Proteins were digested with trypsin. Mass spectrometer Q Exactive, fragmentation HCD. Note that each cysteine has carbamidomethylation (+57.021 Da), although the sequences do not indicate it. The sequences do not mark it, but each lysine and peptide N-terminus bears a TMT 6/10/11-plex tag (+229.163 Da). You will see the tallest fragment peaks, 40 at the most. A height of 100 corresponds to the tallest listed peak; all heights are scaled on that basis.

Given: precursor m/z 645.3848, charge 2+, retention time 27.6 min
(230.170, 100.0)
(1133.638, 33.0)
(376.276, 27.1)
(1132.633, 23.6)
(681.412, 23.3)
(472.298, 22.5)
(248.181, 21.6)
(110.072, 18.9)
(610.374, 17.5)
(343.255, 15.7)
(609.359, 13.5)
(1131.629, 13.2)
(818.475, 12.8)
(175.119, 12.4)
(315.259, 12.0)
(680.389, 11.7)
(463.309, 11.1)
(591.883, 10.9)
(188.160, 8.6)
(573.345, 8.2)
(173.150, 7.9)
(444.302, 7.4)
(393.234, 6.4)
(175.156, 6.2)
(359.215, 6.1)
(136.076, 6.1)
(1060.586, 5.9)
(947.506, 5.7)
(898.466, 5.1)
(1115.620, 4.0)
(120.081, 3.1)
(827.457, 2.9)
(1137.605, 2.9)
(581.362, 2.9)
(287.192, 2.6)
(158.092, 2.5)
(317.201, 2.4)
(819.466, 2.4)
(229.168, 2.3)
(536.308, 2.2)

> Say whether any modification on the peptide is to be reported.
No.

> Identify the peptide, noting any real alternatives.
* LEHAFSK (99%)

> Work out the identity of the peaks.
{"imm. H": 110.072, "imm. F": 120.081, "whole tag": 230.170, "a1": 315.259, "b1": 343.255, "y1": 376.276, "a2": 444.302, "y2": 463.309, "b2": 472.298, "a3": 581.362, "b3": 609.359, "y3": 610.374, "b4": 680.389, "y4": 681.412, "y5": 818.475, "b5": 827.457, "y6": 947.506}

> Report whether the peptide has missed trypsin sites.
Zero.

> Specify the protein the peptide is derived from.
Utrophin (UTRN, P46939), residues 211 to 217.

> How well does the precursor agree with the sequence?
Using the theoretical m/z of 645.3845, one obtains an error of +0.4 ppm.

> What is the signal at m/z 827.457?
m/z 827.457 = b5; the first 5 residues (LEHAF), charge 1+.